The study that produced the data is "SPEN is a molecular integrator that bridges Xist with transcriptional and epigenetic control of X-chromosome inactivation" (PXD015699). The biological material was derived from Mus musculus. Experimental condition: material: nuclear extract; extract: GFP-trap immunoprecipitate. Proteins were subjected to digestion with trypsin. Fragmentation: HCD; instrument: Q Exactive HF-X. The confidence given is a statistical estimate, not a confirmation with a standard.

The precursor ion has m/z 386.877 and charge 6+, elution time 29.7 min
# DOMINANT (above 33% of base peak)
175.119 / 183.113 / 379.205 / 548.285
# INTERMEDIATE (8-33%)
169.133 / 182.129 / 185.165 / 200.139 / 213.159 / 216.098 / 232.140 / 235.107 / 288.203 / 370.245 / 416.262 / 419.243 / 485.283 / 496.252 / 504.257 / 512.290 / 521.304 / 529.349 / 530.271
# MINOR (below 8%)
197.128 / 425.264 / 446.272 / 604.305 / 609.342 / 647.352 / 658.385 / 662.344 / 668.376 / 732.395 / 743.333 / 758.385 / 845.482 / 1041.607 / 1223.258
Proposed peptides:
  MSSVKEEQDIKPVIKDEKGR - strong
Elemental formula: C98H170N28O34S; Intensity explained: 24%; Bonds covered: 6 of 19; Source protein: Scaffold attachment factor B2 (Safb2, Q80YR5); Location: 425-444; Precursor neutral mass: 2315.218 Da; Residues the ladder does not order: M1-K11, P12-V13, D16-K18
What each peak is: 175.119 = y1; 521.304 = y9++; 232.140 = y2; 604.305 = y5; 732.395 = y6; 845.482 = y7; 1041.607 = y9